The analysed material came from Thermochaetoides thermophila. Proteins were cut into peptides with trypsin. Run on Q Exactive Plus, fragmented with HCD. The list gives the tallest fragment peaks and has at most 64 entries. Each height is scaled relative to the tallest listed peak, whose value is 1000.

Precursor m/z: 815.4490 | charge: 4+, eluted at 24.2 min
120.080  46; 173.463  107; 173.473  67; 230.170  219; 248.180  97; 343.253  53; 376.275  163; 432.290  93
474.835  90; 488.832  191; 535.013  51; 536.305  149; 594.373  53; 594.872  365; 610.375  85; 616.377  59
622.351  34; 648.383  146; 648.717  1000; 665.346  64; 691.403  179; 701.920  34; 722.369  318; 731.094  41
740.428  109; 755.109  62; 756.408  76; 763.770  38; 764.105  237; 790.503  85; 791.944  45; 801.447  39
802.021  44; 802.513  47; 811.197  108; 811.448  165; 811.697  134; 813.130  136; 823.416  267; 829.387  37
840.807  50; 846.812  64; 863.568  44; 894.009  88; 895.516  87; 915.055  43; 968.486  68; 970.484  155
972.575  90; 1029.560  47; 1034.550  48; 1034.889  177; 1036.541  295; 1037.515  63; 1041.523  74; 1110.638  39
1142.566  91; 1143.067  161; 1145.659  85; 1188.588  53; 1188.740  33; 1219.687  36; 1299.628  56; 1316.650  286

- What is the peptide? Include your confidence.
  [+229.1629]-IYK[+229.1629]IPDGK[+229.1629]PENQFAFTGEC[+57.0215]K[+229.1629], very likely

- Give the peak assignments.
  {"120.080": "Imm-F", "230.170": "cleaved tag", "343.253": "b1", "376.275": "y1", "432.290": "b3(2+)", "488.832": "b4(2+)", "535.013": "b8(3+)", "536.305": "y2", "594.872": "b6(2+)", "610.375": "b10(3+)", "648.383": "b11(3+)", "665.346": "y3", "722.369": "y4", "763.770": "b14(3+)", "811.197": "parent-NH3(4+)", "811.448": "parent-NH3(4+)+i", "811.697": "parent-NH3(4+)+2i", "823.416": "y5", "863.568": "b3", "915.055": "b10(2+)", "970.484": "y6", "1041.523": "y7", "1188.588": "y8", "1188.740": "b6", "1299.628": "y9-NH3", "1316.650": "y9"}